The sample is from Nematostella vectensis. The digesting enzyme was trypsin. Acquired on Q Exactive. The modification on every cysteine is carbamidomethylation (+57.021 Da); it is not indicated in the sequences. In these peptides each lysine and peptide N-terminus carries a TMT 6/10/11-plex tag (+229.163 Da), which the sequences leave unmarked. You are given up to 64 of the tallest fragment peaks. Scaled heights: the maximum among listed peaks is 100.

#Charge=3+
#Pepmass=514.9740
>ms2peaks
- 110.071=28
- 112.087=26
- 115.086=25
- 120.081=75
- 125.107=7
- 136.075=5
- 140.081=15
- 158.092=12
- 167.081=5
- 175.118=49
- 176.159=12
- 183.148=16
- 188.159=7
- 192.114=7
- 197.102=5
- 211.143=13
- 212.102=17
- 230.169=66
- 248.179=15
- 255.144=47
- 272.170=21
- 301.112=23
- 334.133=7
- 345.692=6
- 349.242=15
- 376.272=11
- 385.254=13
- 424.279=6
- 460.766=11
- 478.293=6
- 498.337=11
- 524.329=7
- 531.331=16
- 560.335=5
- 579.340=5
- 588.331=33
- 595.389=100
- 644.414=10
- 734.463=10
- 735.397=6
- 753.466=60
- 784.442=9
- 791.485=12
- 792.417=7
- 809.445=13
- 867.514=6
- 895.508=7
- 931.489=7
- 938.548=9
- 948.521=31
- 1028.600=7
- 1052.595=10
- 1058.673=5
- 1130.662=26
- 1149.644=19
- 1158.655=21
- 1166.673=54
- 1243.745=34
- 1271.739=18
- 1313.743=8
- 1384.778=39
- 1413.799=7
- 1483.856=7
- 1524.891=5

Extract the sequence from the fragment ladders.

At charge 3+, a precursor m/z of 514.9740 gives a neutral mass of 1541.900 Da.

y ladder, starting at 19.018 for water plus a proton, read from the C-terminus:
y1 175.118: +156.100 = R
y2 272.170: +97.052 = P
y3 385.254: +113.084 = L/I
y4 498.337: +113.083 = L/I
y5 595.389: +97.052 = P
y(n) 1166.673: +571.284 = an open gap
Remaining mass between the last y ion and MH+: 376.23 = F with the terminal +229.16

b ladder, read from the N-terminal end, beginning with a proton (1.007):
b(n) 588.331: +587.324 = an open gap
b(n) 735.397: +147.066 = F
b(n) 792.417: +57.020 = G
b(n) 948.521: +156.104 = R
b(n) 1158.655: +210.134 = maybe L/I + P; order not shown
b(n) 1271.739: +113.084 = L/I
What remains between the final b ion and the whole peptide (MH+, less water)? 253.16 = maybe P + R; order not shown

Joining the ladders at b 588.331 and y 1166.673: 211.09 = maybe N + P; order not shown

Partial sequence: F<211.09>FGRPLLPR. L is written for L/I.

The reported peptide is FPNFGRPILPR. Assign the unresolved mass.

Gap 211.09 -> PN (211.096)
Whole peptide: calculated 1541.903 Da, measured 1541.900.

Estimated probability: 99%
Assignments: 595.39 y(5), 120.08 immonium F, 230.17 tag ion, 1166.67 y(10), 175.12 y(1), 255.14 y(2)-NH3, 1243.75 a(9), 588.33 b(3), 948.52 b(6), 1130.66 a(8), 112.09 immonium R-NH3, 1158.66 b(8), 272.17 y(2), 1149.64 y(10)-NH3, 1271.74 b(9), 212.10 int PN, 183.15 int PI-CO, 349.24 a(1), 211.14 int PI, 385.25 y(3), 791.49 y(7)-NH3, 158.09 y(1)-NH3, 498.34 y(4), 734.46 y(6)-NH3, 1052.60 y(9)-NH3, 938.55 y(8)-NH3, 792.42 b(5), 931.49 b(6)-NH3, 735.40 b(4), 478.29 y(8)(2+), 560.34 a(3)